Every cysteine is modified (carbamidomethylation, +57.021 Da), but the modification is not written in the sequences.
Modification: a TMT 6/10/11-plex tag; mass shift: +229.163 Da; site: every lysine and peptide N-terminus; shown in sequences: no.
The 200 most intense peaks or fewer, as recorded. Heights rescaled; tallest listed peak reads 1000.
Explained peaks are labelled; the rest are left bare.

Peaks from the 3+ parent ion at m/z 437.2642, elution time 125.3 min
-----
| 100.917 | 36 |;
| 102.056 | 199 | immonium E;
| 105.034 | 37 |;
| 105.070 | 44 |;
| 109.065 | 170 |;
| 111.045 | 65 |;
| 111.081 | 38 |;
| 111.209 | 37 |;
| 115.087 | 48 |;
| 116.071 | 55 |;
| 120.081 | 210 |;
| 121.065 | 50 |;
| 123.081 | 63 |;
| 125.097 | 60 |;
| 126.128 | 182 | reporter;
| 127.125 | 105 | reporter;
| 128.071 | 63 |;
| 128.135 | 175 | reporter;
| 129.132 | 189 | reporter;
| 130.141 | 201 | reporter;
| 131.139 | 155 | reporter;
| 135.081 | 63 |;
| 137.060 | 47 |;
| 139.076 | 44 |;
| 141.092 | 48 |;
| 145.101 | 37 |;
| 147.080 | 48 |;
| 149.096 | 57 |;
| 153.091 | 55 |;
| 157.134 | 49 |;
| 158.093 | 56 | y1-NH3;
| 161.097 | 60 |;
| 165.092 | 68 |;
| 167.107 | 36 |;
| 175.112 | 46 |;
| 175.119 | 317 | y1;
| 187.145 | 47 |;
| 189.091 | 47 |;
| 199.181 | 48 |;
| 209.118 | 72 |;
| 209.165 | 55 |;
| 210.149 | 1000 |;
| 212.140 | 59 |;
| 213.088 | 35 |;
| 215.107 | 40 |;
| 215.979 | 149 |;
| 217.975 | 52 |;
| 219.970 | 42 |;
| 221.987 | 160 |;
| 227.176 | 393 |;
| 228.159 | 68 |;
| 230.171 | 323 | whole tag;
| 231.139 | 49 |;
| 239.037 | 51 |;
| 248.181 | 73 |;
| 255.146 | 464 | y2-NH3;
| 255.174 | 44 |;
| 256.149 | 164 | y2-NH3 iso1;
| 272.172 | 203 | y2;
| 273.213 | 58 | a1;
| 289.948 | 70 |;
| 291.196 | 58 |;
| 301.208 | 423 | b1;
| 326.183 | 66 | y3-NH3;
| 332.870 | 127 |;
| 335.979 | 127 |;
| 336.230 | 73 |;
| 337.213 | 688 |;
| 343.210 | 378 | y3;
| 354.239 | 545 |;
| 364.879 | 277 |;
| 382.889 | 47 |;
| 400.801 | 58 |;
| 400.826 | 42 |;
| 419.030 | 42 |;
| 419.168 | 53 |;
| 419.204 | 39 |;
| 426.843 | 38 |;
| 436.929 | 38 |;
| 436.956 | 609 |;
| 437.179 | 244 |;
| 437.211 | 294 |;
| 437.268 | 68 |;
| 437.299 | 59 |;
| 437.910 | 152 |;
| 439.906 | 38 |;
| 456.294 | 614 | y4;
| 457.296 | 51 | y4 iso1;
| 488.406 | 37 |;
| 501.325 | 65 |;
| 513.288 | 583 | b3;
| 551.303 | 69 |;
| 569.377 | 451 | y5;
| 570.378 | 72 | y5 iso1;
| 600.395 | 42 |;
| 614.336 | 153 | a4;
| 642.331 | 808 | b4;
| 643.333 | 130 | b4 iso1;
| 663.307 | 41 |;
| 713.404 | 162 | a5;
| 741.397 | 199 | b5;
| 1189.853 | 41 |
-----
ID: APDEVLLAPR
Est. probability: 99%
PTMs: only the fixed ones; Molecular formula: C56[13C]4H101N14[15N]O17; Precursor error: +7.9 ppm; Intensity explained: 46%; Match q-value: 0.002

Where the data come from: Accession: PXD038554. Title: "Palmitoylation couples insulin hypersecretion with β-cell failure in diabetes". The specimen is from Mus musculus. Sample details: material: pancreatic islets; extract: acyl-RAC palmitoylated protein enrichment. Digestion protease: trypsin. The instrument in this experiment was Q Exactive HF.